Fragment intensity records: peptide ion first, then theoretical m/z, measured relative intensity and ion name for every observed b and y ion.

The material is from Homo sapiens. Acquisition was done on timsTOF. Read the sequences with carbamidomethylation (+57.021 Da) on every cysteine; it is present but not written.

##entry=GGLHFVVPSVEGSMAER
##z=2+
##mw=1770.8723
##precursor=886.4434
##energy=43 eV
	365.193	54 = b4
	611.330	100 = b6
	650.293	99 = y6
	710.398	81 = b7
	779.335	46 = y7
	1062.488	11 = y10
	1161.557	68 = y11
END

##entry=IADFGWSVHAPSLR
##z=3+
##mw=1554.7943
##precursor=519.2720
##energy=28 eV
	288.203	22 = y2
	340.696	70 = y6²⁺
	433.746	73 = y8²⁺
	447.224	40 = b4
	472.288	38 = y4
	526.785	58 = y9²⁺
	543.325	68 = y5
	555.296	85 = y10²⁺
	628.830	96 = y11²⁺
	680.384	96 = y6
	686.344	38 = y12²⁺
	721.862	54 = y13²⁺
	779.452	65 = y7
	866.484	100 = y8
	1052.564	36 = y9
	1109.585	36 = y10
END

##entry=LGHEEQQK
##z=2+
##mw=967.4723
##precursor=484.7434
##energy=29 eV
	308.172	76 = b3
	437.214	76 = b4
	532.273	77 = y4
	566.257	100 = b5
	661.315	92 = y5
	694.315	59 = b6
	798.374	43 = y6
	822.374	93 = b7
	855.396	71 = y7
END

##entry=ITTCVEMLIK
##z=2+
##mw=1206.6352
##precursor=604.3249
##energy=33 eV
	260.197	100 = y2
	504.321	97 = y4
	732.432	34 = y6
	835.369	65 = b7
	892.463	63 = y7
	993.511	73 = y8
	1094.558	42 = y9
END

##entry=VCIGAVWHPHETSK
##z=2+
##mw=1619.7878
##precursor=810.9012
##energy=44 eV
	260.106	70 = b2
	335.193	38 = y3
	430.212	7 = b4
	464.235	100 = y4
	501.249	90 = b5
	600.317	99 = b6
	601.294	79 = y5
	698.347	58 = y6
	786.397	36 = b7
	835.406	51 = y7
	923.456	39 = b8
	1020.508	36 = b9
	1021.485	55 = y8
	1120.553	23 = y9
	1191.591	18 = y10
	1248.612	20 = y11
	1361.696	25 = y12
END